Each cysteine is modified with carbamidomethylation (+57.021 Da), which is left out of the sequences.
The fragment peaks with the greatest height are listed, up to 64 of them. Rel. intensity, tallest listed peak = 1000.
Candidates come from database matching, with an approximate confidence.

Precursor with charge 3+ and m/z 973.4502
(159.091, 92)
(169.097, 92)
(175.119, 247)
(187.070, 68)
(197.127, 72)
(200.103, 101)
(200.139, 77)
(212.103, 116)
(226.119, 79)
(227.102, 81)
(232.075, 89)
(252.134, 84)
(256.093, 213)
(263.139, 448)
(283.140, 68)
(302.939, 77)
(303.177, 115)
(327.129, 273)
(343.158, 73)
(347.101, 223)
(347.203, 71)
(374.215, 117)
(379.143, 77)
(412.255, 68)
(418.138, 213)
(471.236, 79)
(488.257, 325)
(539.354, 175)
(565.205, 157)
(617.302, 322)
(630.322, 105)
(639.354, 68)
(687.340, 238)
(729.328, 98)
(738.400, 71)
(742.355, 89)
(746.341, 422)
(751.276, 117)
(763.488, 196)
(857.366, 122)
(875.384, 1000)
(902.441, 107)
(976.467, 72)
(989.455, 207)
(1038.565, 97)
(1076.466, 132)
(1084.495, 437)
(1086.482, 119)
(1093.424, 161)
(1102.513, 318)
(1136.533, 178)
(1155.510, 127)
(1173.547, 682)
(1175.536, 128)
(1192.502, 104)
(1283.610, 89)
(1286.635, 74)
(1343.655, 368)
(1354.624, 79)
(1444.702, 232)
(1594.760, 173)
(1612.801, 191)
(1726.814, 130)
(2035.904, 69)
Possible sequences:
* DACAFWDNLVNPATGLAQVEEENAQR	0.99
Calculated monoisotopic mass: 2917.3301 Da | Precursor error: -0.4 ppm | Explained intensity: 65% | Cleavages seen: 20 of 25 | Protein: Ras GTPase-activating-like protein IQGAP3 isoform X1 (Iqgap3, A0A9J7J4X4) | Position in protein: 459-484 | Species: Cricetulus griseus
Ions assigned: 175.119 y1 | 303.177 y2 | 374.215 y3 | 488.257 y4 | 617.302 y5 | 746.341 y6 | 875.384 y7 | 1102.513 y9 | 1173.547 y10 | 1286.635 y11 | 1343.655 y12 | 1444.702 y13 | 1612.801 y15 | 1726.814 y16 | 187.070 b2 | 347.101 b3 | 418.138 b4 | 565.205 b5 | 751.276 b6 | 1093.424 b9 | 1192.502 b10 | 471.236 y4-NH3 | 857.366 y7-H2O | 1084.495 y9-H2O | 1594.760 y15-H2O | 169.097 int(PA) | 200.103 int(AQ) | 212.103 int(NP) | 232.075 int(AC) | 283.140 int(NPA) | 343.158 int(DNL) | 379.143 int(CAF) | 412.255 int(LAQV) | 159.091 immonium W

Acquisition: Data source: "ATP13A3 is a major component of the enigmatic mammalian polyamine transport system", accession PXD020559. In terms of species, the sample is from Cricetulus griseus. Experimental condition: strain: CHO cells; material: cells; extract: membrane fraction. Proteins were digested with trypsin. MS instrument: Q Exactive HF. Multiply charged fragments may be listed at their singly charged m/z, since the data were charge-deconvoluted.